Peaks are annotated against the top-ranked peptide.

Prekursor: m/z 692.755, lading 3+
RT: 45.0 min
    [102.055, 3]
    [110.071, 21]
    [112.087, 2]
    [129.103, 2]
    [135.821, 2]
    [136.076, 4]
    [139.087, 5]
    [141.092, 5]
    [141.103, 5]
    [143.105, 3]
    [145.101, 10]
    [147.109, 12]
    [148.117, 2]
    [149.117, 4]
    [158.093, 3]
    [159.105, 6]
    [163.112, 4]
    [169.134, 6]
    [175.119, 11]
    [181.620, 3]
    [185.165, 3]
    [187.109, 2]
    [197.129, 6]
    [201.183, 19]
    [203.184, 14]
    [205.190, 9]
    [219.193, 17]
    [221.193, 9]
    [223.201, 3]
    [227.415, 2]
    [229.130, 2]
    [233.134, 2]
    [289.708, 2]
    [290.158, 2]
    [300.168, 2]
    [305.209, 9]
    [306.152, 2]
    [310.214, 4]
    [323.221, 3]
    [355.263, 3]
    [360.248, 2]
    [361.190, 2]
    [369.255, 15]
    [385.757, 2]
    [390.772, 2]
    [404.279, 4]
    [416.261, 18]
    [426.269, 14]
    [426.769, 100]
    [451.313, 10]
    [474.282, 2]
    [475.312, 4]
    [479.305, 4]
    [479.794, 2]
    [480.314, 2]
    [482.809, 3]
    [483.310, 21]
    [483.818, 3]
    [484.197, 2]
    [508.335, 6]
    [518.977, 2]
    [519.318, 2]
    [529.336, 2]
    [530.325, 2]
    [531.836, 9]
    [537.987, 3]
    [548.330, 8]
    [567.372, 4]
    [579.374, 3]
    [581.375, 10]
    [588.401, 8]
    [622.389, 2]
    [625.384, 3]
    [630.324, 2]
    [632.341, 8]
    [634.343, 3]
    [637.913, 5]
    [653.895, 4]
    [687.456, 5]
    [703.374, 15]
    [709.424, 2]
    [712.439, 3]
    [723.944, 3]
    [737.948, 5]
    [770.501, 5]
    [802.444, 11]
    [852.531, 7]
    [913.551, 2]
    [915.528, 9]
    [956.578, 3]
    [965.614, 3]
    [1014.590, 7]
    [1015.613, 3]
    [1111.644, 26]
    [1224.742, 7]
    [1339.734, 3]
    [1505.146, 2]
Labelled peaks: immonium R-NH3 = 112.087, y1-NH3+ = 158.093, int PV-CO = 169.134, y1+ = 175.119, int PV = 197.129, y2-NH3+ = 229.130, y3-NH3+ = 300.168, int IPV = 310.214, b1++ = 369.255, y4+ = 416.261, b2++ = 426.769, int PVLVA = 480.314, b3++ = 483.310, b4++ = 531.836, b5++ = 581.375, y6+ = 632.341, b6++ = 637.913, b7++ = 687.456, y7+ = 703.374, y8+ = 802.444, b2+ = 852.531, y9+ = 915.528, b3+ = 965.614, y10+ = 1014.590, y11+ = 1111.644, y12+ = 1224.742, y13+ = 1339.734
Suggested sequence: [iTRAQ8plex]-K[iTRAQ8plex]DIPVLVATDVAAR, 0.99
PTMs: an iTRAQ 8-plex tag on the N-terminus and an iTRAQ 8-plex tag on K1; Chemical formula: C79[13C]14H162N24[15N]2O26; Theoretical neutral mass: 2075.2564 Da; Cleavages seen: 10 of 13; Measured neutral mass: 2075.243 Da; Stretches of unproven order: T9-D10, V11-A13

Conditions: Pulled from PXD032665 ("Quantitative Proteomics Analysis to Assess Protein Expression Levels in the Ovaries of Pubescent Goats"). The sample comes from Capra hircus. Protease used: trypsin. Acquisition instrument: Q Exactive HF.